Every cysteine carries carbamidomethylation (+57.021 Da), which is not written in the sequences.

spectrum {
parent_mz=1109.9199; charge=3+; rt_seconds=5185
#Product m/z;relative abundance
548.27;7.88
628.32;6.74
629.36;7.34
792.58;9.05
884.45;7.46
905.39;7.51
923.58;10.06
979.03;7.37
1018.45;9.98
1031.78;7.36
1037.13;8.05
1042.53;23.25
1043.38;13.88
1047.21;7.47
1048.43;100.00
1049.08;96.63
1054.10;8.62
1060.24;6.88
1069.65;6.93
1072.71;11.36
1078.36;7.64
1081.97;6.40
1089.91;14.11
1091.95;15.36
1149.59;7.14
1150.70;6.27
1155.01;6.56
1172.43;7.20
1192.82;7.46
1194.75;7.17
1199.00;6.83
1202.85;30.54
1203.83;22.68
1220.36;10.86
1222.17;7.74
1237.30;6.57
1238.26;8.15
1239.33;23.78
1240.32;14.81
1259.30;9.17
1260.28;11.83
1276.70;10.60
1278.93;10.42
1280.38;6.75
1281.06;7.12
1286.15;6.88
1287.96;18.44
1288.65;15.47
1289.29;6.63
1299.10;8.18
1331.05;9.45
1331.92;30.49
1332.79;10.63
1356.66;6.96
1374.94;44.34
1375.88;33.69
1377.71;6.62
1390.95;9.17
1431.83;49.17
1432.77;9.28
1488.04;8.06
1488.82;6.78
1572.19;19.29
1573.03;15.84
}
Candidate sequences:
  IAPALISSGISVVEQEKLDN[Deamidated]LMLELDGTENK (75%)
  IAPALISSGISVVEQEKLDNLMLELDGTENK selected as M+1 (10%)
  IAPALISSGISVVEQ[Deamidated]EKLDNLMLELDGTENK (5%)
Protein match: Gamma-enolase (Eno2, P17183) | Location: 73-103 | Organism: Mus musculus | Measured neutral mass: 3326.738 Da
Peak identities, taking the likeliest candidate: y5 (548.27), b9-18 (792.58), y8 (905.39), b10 (923.58), y9 (1018.45), b21^2+ (1089.91), y10 (1149.59), y10 iso1 (1150.70), y21^2+ (1202.85), b24^2+ (1276.70), y23^2+ (1287.96), y24^2+ (1331.92), y25^2+ (1374.94), y12 (1377.71), b26^2+ (1390.95), y26^2+ (1431.83), y29^2+ (1572.19)

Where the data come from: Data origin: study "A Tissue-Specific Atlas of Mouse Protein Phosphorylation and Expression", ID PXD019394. The biological source of the sample is Mus musculus. The sample: run type: fraction series; material: brain; extract: whole proteome, in-gel tryptic digest; fraction: 8. Protease for the digest: trypsin. Which instrument and fragmentation? LTQ Orbitrap and CID. Fragment masses are of low resolution, good to about 0.5 m/z.